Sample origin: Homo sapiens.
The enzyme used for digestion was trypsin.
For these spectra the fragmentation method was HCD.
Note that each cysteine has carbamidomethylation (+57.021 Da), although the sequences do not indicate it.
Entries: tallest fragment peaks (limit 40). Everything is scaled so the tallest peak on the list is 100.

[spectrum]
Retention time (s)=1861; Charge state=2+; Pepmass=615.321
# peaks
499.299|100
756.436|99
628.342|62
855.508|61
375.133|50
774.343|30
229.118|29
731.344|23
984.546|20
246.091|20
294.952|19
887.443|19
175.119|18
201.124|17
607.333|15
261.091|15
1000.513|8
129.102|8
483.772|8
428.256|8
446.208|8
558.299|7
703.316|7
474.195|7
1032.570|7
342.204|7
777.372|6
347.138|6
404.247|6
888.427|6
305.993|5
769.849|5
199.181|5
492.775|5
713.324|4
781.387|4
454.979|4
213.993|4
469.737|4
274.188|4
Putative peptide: GGMEVKEPQVR
Estimated probability: 0.99
Molecular formula: C51H88N16O17S; Explained intensity: 75%; From protein: Diphthine methyltransferase (DPH7, Q9BTV6); Protein positions: 52-62; Neutral mass: 1228.627 Da; Residues whose order the peaks leave open: P8-Q9
Peak labels: 175.119 y1; 201.124 int(EV-CO); 229.118 int(EV); 246.091 b3; 261.091 int(ME); 274.188 y2; 347.138 a4; 375.133 b4; 428.256 y7(2+); 483.772 y8-H2O(2+); 492.775 y8(2+); 499.299 y4; 558.299 y9(2+); 628.342 y5; 713.324 b7-H2O; 731.344 b7; 756.436 y6; 855.508 y7; 984.546 y8